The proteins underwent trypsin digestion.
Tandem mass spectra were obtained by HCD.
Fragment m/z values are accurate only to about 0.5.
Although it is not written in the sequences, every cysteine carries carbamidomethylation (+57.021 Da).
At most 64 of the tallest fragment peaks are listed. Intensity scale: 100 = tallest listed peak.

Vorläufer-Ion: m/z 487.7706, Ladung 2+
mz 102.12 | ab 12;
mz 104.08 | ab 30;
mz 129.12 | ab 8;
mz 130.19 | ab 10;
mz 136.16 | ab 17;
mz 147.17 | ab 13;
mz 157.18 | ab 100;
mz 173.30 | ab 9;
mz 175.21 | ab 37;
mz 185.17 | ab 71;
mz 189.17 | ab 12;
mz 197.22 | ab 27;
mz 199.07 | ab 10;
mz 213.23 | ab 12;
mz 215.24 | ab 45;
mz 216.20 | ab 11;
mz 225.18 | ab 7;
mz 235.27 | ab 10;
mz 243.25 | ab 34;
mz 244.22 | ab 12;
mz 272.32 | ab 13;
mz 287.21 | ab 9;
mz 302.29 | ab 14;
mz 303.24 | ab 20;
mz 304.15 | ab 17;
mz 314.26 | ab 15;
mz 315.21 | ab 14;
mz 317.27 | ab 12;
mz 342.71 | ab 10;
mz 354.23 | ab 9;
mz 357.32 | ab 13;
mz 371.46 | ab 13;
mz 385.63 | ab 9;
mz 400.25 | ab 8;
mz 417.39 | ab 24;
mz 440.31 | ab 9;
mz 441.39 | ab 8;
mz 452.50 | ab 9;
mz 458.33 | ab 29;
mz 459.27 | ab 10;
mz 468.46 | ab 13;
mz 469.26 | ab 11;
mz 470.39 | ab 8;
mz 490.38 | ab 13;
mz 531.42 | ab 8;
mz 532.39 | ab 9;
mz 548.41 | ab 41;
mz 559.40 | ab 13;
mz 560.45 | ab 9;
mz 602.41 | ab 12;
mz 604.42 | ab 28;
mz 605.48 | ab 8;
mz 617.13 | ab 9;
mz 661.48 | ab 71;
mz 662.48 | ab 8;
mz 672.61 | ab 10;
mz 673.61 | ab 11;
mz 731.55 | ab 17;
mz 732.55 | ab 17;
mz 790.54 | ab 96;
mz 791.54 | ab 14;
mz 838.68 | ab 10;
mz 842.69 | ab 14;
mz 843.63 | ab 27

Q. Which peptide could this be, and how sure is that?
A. ALELMIER
Estimated confidence: 0.99
Could also be: nothing close

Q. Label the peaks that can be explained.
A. 175.21 = y1, 417.39 = y3, 548.41 = y4, 661.48 = y5, 790.54 = y6, 452.50 = y7^2, 185.17 = b2, 314.26 = b3, 287.21 = y2-NH3, 157.18 = a2, 104.08 = M immonium, 662.48 = y5+i, 791.54 = y6+i

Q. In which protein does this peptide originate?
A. Acyl-CoA dehydrogenase, putative (DR_A0196, Q9RYW0), residues 279 to 286.

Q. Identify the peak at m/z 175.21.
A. The ion y1 accounts for m/z 175.21: the last residue (R), charge 1+.

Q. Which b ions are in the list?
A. b2 and b3.

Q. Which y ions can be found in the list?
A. y1, y3, y4, y5, y6 and y7.